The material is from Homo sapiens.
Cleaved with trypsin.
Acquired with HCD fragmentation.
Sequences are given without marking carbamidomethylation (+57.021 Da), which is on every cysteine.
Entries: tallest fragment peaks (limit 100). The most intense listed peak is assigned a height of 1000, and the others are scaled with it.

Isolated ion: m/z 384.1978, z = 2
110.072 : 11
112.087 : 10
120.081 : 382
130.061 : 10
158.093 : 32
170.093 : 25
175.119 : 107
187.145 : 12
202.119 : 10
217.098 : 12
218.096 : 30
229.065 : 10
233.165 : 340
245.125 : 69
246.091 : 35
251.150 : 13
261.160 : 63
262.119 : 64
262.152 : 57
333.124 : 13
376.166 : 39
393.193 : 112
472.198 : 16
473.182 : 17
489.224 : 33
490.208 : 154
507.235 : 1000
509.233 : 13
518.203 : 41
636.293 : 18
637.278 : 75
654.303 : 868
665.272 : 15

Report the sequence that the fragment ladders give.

The precursor appears at m/z 384.1978 with charge 2+; its neutral mass is 766.381 Da.

The y series goes from the C-terminus, and its starting value is water plus a proton (19.018):
y1 175.119: +156.101 = R
y2 262.152: +87.033 = S
y3 393.193: +131.041 = M
y4 507.235: +114.042 = N
y5 654.303: +147.068 = F
Delta (MH+ - last y): 113.09 = L/I

The peptide comes out as IFNMSR, calculated mass 766.380 Da. Telling L from I takes more than these masses.

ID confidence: 99%
Matched peaks:
m/z 175.119: y1
m/z 262.152: y2
m/z 393.193: y3
m/z 507.235: y4
m/z 654.303: y5
m/z 261.160: b2
m/z 158.093: y1-17
m/z 245.125: y2-17
m/z 376.166: y3-17
m/z 489.224: y4-18
m/z 490.208: y4-17
m/z 636.293: y5-18
m/z 637.278: y5-17
m/z 233.165: a2
m/z 218.096: int. NM-28
m/z 246.091: int. NM
m/z 262.119: int. FN
m/z 333.124: int. NMS
m/z 112.087: immonium R-17
m/z 120.081: immonium F